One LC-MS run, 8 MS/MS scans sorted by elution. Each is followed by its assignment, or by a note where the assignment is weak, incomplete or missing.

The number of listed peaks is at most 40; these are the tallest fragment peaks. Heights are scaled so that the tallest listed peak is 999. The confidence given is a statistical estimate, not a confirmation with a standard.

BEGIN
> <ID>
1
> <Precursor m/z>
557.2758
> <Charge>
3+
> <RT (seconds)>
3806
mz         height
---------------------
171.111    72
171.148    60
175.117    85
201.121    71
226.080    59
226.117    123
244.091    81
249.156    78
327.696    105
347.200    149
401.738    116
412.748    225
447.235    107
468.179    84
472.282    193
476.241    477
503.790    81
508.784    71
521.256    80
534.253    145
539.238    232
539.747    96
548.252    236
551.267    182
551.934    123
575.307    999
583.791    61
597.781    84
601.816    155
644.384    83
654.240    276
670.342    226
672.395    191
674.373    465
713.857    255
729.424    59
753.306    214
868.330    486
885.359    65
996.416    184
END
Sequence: (fo)-GSASHADVDKVVEATR (low, 50%) / GS(fo)ASHADVDKVVEATR (very low, 35%)
Fragment assignments for the leading candidate:
ion	m/z
y1	175.117
y3	347.200
y4	476.241
y5	575.307
y6	674.373
y7^2	401.738
y9^2	508.784
y11^2	601.816
y12^2	670.342
y13^2	713.857
b3	244.091
b5	468.179
b7	654.240
b8	753.306
b9	868.330
b10	996.416
b11^2	548.252
b12^2	597.781
b3-H2O	226.080
b11-H2O^2	539.238
p-H2O^3	551.267

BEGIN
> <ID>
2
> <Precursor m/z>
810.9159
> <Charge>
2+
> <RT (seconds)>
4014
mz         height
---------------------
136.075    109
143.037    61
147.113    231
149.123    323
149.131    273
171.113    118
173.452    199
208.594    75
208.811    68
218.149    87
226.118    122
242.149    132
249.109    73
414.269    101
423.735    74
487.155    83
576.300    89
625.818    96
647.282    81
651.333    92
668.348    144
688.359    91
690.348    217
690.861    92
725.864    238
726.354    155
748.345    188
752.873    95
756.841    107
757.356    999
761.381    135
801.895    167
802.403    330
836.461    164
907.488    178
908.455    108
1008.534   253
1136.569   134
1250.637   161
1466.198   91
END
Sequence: VAAENGATAGK(cm)FDLAK (very low, 35%)
Fragment assignments:
ion	m/z
y1	147.113
y2	218.149
y7	836.461
y8	907.488
y9	1008.534
y12	1250.637
y12^2	625.818
y13^2	690.348
y14^2	725.864
y15^2	761.381
b2	171.113
b3	242.149
y5-NH3	576.300
y15-NH3^2	752.873
p-NH3^2	802.403

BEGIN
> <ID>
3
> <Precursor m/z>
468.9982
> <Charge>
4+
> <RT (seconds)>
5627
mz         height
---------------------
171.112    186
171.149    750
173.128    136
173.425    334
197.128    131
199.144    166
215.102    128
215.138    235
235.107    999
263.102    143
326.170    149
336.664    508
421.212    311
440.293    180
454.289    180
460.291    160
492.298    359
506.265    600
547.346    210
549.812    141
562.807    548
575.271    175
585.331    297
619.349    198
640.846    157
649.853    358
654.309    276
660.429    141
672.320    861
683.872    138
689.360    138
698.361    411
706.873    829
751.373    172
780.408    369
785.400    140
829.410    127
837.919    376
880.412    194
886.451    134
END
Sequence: VVDFNEADHK(cm)ISLSIK (moderate, 75%)
Fragment assignments:
ion	m/z
y5	547.346
y6	660.429
y8^2	492.298
y9^2	549.812
y10^2	585.331
y11^2	649.853
y12^2	706.873
y13^2	780.408
y14^2	837.919
b2	199.144
y11-H2O^2	640.846
y12-NH3^2	698.361
y14-NH3^2	829.410
a2	171.149
internal-VD	215.102
internal-DF-CO	235.107
internal-DF	263.102

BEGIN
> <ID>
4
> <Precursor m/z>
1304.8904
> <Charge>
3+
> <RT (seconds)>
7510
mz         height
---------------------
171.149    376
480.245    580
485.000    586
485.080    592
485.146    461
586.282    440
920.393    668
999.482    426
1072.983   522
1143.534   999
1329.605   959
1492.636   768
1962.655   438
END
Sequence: VVSAEYLNDDKYDDDEEAWYYADGSGN(deam)LYAGEFK (low, 55%)
Fragment assignments:
ion	m/z
y4	480.245
y9	999.482
y11	1143.534
y13	1329.605
a2	171.149

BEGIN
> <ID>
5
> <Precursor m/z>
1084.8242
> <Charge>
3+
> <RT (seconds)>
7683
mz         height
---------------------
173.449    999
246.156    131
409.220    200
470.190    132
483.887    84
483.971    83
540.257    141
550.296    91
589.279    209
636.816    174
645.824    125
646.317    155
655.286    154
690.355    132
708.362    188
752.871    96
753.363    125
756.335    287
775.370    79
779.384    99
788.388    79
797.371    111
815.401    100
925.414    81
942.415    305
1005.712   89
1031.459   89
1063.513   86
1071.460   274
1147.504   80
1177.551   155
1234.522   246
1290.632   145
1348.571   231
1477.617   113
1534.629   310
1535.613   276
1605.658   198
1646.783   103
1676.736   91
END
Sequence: ELHGIGTPEENLVDAAAGENYEWTDMYAR with an M+1 precursor (very high, 99%)
Mods: none
Calculated mass: 3250.4513 Da
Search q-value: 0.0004
Fragment assignments:
ion	m/z
y2	246.156
y3	409.220
y4	540.257
y5	655.286
y6	756.335
y7	942.415
y8	1071.460
y9	1234.522
y10	1348.571
y11	1477.617
y12	1534.629
y13	1605.658
b5	550.296
b7	708.362
b10	1063.513
b11	1177.551
b11^2	589.279
b12	1290.632
b12^2	645.824
b14^2	752.871
b15^2	788.388
b16	1646.783
b7-H2O	690.355
b12-H2O^2	636.816
b15-H2O^2	779.384
b16-NH3^2	815.401
internal-PEEN	470.190

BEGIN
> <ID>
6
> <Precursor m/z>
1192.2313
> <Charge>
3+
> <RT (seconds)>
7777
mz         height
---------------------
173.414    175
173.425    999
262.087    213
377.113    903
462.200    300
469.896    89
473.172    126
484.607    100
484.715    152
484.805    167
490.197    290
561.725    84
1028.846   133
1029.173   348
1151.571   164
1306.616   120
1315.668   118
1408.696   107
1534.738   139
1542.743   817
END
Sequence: M(ox)NDIPGDWGTAVNVQTMVFGNKGETSGTGVAFTR with an M+1 precursor (low, 60%)
Fragment assignments:
ion	m/z
y30^2	1542.743
b2	262.087
b3	377.113
b4	490.197
b4-NH3	473.172
a4	462.200

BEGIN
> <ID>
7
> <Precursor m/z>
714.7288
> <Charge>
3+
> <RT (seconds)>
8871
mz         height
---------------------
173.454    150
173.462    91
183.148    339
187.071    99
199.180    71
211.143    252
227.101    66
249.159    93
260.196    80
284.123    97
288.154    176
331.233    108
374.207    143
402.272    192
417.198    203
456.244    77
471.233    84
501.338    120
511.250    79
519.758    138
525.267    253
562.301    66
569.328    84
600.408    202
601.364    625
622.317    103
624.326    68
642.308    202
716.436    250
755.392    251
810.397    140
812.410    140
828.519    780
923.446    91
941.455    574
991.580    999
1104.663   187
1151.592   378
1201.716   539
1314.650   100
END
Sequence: TK(cm)EPGALGEPLYLDVVAALK (moderate, 75%)
Fragment assignments:
ion	m/z
y2	260.196
y3	331.233
y4	402.272
y5	501.338
y6	600.408
y8	828.519
y9	991.580
y10	1104.663
y11	1201.716
y11^2	601.364
b2	288.154
b3	417.198
b6	642.308
b7	755.392
b8	812.410
b9	941.455
b9^2	471.233
b10^2	519.758
b11	1151.592
b12	1314.650
b9-H2O	923.446
b10-NH3^2	511.250
internal-PL-CO	183.148
internal-GE	187.071
internal-PL	211.143
internal-EP	227.101
internal-EPG	284.123
internal-PLY	374.207
internal-PGALGE	525.267

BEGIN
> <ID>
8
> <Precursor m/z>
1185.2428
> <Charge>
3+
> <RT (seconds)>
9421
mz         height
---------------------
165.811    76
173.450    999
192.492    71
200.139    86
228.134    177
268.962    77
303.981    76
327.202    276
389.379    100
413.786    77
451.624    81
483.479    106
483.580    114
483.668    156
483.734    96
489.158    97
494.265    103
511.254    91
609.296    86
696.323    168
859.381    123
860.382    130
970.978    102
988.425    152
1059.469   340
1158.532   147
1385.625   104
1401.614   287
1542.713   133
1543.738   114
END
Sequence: NLVIQPTHLMN(deam)GLEYTDLVNEVAEYSDAFEK (moderate, 65%) / NLVIQPTHLMNGLEYTDLVNEVAEYSDAFEK with an M+1 precursor (very low, 20%)
Fragment assignments for the leading candidate:
ion	m/z
y4	494.265
y5	609.296
y6	696.323
y7	859.381
y8	988.425
y9	1059.469
y10	1158.532
y12	1401.614
b2	228.134
b3	327.202
b17^2	970.978
y24-H2O^2	1385.625
a2	200.139
y7 iso1	860.382

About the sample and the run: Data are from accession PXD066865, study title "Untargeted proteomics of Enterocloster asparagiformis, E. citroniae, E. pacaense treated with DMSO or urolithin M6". Sample conditions: material: cell lysate; treatment: vehicle (DMSO); time: 4 h. Digestion enzyme: trypsin. Data were collected on Orbitrap Fusion.